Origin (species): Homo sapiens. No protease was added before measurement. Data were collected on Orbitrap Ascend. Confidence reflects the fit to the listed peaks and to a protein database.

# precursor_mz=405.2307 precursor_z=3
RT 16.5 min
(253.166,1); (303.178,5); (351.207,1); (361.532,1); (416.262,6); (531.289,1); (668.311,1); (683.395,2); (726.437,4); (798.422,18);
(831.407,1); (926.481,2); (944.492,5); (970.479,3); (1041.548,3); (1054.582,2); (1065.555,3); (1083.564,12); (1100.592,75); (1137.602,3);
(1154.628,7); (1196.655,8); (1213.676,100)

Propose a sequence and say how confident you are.
- IRQERDQRL [0.99]

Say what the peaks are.
253.17 b2-17, 416.26 y3, 531.29 y4, 683.40 b5, 798.42 b6, 926.48 b7, 944.49 y7, 1065.56 b8-17, 1083.56 y8-17, 1100.59 y8, 1213.68 p

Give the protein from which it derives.
DnaJ homolog subfamily C member 17 (DNAJC17, Q9NVM6), residues 150 to 158.

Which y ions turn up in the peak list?
y3, y4, y7 and y8.

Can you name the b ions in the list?
b5, b6 and b7.

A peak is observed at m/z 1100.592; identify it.
m/z 1100.592 is due to y8, that is, the last 8 residues (RQERDQRL), charge 1+.